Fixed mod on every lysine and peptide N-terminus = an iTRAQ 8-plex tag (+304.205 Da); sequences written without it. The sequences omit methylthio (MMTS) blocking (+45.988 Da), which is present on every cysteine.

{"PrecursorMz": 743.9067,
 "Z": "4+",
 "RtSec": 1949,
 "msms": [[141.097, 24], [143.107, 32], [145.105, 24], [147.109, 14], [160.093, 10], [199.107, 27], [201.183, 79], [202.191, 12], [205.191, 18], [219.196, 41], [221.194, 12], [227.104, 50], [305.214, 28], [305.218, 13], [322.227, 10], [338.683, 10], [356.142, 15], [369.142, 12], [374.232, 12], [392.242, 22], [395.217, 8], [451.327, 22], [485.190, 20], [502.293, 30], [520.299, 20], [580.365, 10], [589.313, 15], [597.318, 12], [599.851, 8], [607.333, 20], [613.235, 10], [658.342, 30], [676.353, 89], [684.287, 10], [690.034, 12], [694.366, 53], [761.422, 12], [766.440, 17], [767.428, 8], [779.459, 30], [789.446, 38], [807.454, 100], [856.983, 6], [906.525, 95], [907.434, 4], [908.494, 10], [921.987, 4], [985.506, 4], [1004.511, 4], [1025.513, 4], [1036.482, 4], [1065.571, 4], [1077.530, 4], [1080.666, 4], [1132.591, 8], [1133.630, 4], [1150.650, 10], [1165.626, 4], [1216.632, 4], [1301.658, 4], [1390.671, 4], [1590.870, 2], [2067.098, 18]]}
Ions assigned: 199.107 (PE-CO internal) | 227.104 (PE internal) | 305.214 (tag ion) | 356.142 (PEE internal) | 392.242 (b1) | 451.327 (y1) | 485.190 (PEEE internal) | 502.293 (b2-H2O) | 520.299 (b2) | 580.365 (y2) | 607.333 (b3) | 676.353 (b4-H2O) | 684.287 (PEEEQA internal) | 694.366 (b4) | 779.459 (a5) | 789.446 (b5-H2O) | 807.454 (b5) | 906.525 (b6) | 985.506 (y12++) | 1025.513 (y13-NH3++) | 1132.591 (b16++) | 2067.098 (y13)
Best candidate: SQSSIVPEEEQAANKGEEK
Assignment confidence: very high
PTMs: only the fixed ones
Formula: C105[13C]21H210N33[15N]3O45
Observed mass: 2971.598 Da

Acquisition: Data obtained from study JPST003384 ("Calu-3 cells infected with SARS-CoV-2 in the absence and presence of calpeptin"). Material from Homo sapiens was analysed. Conditions of this sample: strain: Calu-3; material: cells. Proteolytic enzyme: trypsin. Spectra from TripleTOF 5600.